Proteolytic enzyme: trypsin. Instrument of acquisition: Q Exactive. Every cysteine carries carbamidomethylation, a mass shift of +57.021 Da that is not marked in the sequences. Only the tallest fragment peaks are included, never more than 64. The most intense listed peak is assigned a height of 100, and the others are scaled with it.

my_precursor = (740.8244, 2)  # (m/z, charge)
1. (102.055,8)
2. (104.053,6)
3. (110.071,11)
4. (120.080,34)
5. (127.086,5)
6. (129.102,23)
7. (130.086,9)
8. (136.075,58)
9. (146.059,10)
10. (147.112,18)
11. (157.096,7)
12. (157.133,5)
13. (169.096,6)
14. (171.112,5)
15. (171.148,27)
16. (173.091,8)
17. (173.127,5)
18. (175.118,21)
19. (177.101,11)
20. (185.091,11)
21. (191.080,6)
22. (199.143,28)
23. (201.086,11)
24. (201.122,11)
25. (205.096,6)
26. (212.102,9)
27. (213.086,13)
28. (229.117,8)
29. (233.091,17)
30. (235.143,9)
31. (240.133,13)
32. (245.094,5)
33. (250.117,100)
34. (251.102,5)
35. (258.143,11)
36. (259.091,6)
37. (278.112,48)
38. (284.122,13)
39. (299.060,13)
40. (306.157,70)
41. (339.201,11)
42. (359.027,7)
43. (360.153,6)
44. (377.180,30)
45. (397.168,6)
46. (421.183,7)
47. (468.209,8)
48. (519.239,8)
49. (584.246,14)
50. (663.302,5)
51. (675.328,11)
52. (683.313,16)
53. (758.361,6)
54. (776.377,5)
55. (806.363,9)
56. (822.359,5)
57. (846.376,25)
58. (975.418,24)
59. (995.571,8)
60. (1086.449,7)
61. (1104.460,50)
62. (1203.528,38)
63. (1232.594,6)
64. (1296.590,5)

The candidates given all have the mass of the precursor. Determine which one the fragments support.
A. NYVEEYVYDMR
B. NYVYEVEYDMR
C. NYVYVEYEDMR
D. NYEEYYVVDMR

Final answer: A, NYVEEYVYDMR.

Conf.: very strong
Peak annotations: 175.118 y1, 306.157 y2, 421.183 y3, 584.246 y4, 683.313 y5, 846.376 y6, 975.418 y7, 1104.460 y8, 1203.528 y9, 278.112 b2, 377.180 b3, 1086.449 y8-H2O, 360.153 b3-NH3, 250.117 a2, 201.122 int VE-CO, 229.117 int VE, 259.091 int EE, 102.055 Imm-E, 104.053 Imm-M, 136.075 Imm-Y
Further peaks fit a co-eluting peptide: VVVSAPSPDAPM(ox)FVMGVNEEK, charge 3, m/z 740.36; its peaks: 147.112 y1, 199.143 b2, 519.239 y4, 675.328 y6, 806.363 y7, 1296.590 y11